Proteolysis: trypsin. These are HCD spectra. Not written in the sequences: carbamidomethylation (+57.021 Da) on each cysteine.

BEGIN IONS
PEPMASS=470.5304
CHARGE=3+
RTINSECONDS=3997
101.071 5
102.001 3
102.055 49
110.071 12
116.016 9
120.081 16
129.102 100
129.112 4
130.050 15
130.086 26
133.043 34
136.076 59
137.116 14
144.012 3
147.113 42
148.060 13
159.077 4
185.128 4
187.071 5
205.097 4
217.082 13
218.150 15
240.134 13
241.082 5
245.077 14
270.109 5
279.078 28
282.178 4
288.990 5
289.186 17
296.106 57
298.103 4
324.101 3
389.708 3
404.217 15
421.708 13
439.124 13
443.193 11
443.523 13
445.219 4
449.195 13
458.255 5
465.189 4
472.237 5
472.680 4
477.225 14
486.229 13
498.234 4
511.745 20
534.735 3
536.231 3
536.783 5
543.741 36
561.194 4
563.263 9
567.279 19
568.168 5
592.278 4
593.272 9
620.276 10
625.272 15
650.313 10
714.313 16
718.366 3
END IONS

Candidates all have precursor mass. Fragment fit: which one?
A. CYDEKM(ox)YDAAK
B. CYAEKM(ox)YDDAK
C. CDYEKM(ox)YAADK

Answer: A
Series b and y, matched ions: 14 for A, 5 for B and 9 for C.

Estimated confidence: very high, 99%
Annotation: 129.102 y1-H2O, 136.076 immonium Y, 296.106 a2, 102.055 immonium E, 147.113 y1, 543.741 y9++, 133.043 a1, 130.086 y1-NH3, 511.745 y9-CH4SO++, 567.279 y5, 289.186 y3, 714.313 y6, 625.272 y10++, 404.217 y4, 218.150 y2, 477.225 y8-H2O++, 245.077 int. DE, 217.082 int. DE-CO, 439.124 b3, 421.708 y7++, 449.195 p-CH4SO+++, 486.229 y8++, 650.313 y6-CH4SO, 593.272 y10-CH4SO++, 187.071 int. DA, 568.168 b4, 159.077 int. DA-CO, 561.194 b8++, 389.708 y7-CH4SO++, 536.231 int. YDEK, 324.101 b2, 534.735 y9-H2O++